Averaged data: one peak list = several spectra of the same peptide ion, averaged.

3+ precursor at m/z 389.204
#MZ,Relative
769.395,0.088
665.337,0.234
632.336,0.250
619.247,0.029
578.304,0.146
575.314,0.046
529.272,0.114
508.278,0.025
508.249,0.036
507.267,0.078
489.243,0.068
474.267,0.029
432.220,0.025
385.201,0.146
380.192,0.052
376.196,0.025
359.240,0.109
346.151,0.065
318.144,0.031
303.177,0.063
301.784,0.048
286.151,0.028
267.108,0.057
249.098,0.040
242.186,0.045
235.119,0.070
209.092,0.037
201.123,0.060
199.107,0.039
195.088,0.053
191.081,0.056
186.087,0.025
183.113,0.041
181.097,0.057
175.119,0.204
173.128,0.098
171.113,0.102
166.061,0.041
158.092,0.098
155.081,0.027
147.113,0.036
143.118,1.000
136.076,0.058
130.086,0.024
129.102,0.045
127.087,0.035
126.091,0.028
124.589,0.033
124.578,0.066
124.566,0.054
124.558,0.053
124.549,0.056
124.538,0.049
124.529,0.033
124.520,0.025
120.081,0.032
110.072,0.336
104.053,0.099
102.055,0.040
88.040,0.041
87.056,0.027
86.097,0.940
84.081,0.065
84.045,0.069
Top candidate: GIEPHGTDALR [secure]
Chemical formula: C49H80N16O17
Calculated monoisotopic mass: 1164.5887 Da
Share of listed intensity explained: 61%
Backbone bonds with an ion: 7 of 10
Protein match: Valine--tRNA ligase (valS, P07118)
Residues: 605-615
Protein's organism: Escherichia coli
Ions assigned: immonium E-H2O 84.045, immonium L/I 86.097, immonium D 88.040, immonium E 102.055, immonium H 110.072, a2 143.118, y1-NH3 158.092, b2 171.113, y1 175.119, internal-HG 195.088, internal-PH 235.119, y3 359.240, y7-H2O²⁺ 376.196, y7²⁺ 385.201, y4 474.267, y9-H2O²⁺ 489.243, y5 575.314, y6 632.336, y7 769.395

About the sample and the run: This one is from Escherichia coli. MS/MS fragmentation: HCD.